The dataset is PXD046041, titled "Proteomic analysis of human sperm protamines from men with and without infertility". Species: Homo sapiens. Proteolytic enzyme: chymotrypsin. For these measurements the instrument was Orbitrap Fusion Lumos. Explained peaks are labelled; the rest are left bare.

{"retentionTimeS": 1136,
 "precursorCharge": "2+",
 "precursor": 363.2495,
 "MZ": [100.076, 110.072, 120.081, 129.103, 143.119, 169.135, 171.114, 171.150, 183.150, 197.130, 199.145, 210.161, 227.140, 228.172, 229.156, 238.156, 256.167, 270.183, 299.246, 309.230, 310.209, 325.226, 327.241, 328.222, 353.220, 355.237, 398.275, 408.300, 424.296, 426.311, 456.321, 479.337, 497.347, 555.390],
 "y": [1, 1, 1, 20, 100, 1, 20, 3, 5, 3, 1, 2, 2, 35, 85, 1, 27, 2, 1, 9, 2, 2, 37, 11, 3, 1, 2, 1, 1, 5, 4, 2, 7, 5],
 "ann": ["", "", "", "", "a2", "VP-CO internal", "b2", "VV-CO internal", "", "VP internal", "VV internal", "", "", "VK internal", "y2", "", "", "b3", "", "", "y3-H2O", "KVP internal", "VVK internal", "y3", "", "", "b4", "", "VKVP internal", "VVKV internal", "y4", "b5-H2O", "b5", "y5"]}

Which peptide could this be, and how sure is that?
AVVKVPL
Chance of being right: 99%

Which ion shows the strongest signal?
At m/z 143.119: a2, corresponding to the first 2 residues (AV), charge 1+, minus CO.

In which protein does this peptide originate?
Gastricsin (PGC, P20142), residues 17 to 23.